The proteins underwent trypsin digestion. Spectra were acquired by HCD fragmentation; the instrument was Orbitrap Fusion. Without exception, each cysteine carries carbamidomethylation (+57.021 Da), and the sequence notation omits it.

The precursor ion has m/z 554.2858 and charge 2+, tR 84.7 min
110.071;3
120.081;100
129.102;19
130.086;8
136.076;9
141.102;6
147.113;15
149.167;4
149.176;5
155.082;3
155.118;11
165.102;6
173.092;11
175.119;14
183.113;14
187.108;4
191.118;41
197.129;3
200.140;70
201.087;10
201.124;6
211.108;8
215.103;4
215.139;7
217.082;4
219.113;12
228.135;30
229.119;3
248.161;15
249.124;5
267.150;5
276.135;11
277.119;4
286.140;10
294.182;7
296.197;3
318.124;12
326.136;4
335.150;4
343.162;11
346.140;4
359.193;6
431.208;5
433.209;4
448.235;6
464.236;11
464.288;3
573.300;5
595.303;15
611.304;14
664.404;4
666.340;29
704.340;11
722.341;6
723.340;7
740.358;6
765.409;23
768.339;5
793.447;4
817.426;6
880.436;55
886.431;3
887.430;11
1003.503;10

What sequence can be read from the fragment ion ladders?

Precursor m/z = 554.2858, charge = 2+, neutral mass = 1106.557 Da.

y ladder, starting at 19.018 for water plus a proton, read from the C-terminus:
y1 175.119: +156.101 = R
y2 335.150: +160.031 = C(+57.02)
y3 448.235: +113.085 = L/I
y4 595.303: +147.068 = F
y5 666.340: +71.037 = A
y6 765.409: +99.069 = V
y7 880.436: +115.027 = D
Between the last y ion and the whole peptide (MH+): 227.13 = a gap that may be A + R, or L/I + N, or Q + V (this step gives no order)

Stepping through the b ions from the N-terminus, beginning from a proton (1.007):
b2 228.135: +227.128 = a gap that may be A + R, or L/I + N, or Q + V (this step gives no order)
b3 343.162: +115.027 = D

So far the sequence reads {227.128}DVAFLCR, with masses in place of the unread parts. L is written for L/I.

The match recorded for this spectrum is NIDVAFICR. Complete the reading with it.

Gap 227.128 -> NI (227.127)
Its calculated mass is 1106.554 Da, and the precursor gives 1106.557.

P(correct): 99%
Fragment ions: 175.119 y1, 335.150 y2, 448.235 y3, 595.303 y4, 666.340 y5, 765.409 y6, 880.436 y7, 228.135 b2, 343.162 b3, 318.124 y2-NH3, 431.208 y3-NH3, 211.108 b2-NH3, 326.136 b3-NH3, 200.140 a2, 187.108 DV-CO internal, 191.118 AF-CO internal, 201.124 ID-CO internal, 215.103 DV internal, 219.113 AF internal, 229.119 ID internal, 286.140 DVA internal, 433.209 DVAF internal, 120.081 Imm-F